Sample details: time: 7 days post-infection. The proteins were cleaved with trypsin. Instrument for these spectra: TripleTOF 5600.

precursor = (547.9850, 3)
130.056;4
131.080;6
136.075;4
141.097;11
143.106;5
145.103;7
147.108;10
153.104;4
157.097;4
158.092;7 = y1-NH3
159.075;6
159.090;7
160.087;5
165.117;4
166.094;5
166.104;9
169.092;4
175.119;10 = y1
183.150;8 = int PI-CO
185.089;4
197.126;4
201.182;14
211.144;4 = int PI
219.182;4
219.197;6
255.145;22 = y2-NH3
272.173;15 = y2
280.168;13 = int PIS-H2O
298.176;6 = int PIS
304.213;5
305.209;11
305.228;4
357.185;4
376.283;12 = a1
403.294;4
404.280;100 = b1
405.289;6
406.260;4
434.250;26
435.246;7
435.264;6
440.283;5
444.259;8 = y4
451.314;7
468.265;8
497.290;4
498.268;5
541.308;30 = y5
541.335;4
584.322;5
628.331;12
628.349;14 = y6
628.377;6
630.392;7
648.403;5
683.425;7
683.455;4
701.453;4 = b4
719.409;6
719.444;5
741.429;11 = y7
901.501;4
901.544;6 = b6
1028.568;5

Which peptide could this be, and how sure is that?
  [+304.2054]-VPISAELSPATPR [99%]

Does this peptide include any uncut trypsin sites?
Zero missed sites.

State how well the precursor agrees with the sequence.
The computed m/z is 547.9874; the error is therefore -4.4 ppm.

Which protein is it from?
Junctional cadherin 5 associated (JCAD, A0ABI7XKL5), residues 1002 to 1014.